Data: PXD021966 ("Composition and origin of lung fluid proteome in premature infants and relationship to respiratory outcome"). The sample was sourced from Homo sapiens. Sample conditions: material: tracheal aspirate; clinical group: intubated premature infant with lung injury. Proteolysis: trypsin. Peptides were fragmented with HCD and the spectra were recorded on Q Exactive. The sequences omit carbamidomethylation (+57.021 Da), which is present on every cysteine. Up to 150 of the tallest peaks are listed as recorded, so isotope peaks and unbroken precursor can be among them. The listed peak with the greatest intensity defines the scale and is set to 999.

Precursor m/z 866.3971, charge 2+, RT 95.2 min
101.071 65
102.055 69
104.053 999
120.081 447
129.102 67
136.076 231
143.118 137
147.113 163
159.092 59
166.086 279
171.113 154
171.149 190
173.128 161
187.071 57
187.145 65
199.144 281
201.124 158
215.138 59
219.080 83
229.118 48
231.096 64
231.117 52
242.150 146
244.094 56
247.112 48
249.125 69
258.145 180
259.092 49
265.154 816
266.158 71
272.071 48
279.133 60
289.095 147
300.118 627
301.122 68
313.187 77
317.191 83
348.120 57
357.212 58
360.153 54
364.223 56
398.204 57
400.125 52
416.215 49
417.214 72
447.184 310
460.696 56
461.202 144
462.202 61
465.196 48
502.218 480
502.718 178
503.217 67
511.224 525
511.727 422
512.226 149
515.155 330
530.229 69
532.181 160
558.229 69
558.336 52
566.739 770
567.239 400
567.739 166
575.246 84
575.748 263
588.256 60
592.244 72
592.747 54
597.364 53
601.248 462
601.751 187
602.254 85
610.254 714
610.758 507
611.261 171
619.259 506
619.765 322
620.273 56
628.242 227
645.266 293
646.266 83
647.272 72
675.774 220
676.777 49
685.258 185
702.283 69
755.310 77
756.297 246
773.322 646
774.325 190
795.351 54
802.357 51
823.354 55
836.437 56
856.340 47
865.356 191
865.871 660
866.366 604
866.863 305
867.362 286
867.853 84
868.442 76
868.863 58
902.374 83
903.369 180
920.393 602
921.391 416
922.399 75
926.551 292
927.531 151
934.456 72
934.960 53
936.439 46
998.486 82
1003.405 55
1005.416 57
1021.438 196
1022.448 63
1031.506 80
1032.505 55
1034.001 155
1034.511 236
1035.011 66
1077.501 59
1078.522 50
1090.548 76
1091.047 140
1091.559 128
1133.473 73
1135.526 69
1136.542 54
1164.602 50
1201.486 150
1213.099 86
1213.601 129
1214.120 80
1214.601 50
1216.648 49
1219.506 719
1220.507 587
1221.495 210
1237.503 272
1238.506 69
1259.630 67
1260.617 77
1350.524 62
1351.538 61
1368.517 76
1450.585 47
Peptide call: QCQDLGAFTESMVVF
How sure: 90%
Modifications: only the fixed ones; Molecular formula: C75H114N18O25S2; Theoretical neutral mass: 1730.7644 Da; Explained intensity: 35%; Bonds covered: 11 of 14; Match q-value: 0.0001; Taxon: Homo sapiens; Observed mass: 1730.780 Da; Specificity: one end was not made by the enzyme; Residues whose order the peaks leave open: Q1-C2, Q3-D4, E10-S11
Assignments: a1 101.071 | imm. E 102.055 | imm. M 104.053 | imm. F 120.081 | y1 166.086 | internal-LGA 242.150 | y2 265.154 | y2 iso1 266.158 | b2-NH3 272.071 | b2 289.095 | internal-ESM 348.120 | y3 364.223 | b3-NH3 400.125 | internal-SMVV 417.214 | internal-FTES 465.196 | b4-NH3 515.155 | b4 532.181 | b5-NH3 628.242 | b5 645.266 | b5 iso1 646.266 | b6-NH3 685.258 | b6 702.283 | b7-H2O 755.310 | b7-NH3 756.297 | b7 773.322 | b7 iso1 774.325 | b8-H2O 902.374 | b8-NH3 903.369 | b8 920.393 | b8 iso1 921.391 | b8 iso2 922.399 | b9 1021.438 | b9 iso1 1022.448 | b11-H2O 1219.506 | b11-H2O iso1 1220.507 | b11 1237.503 | b11 iso1 1238.506 | b13-NH3 1450.585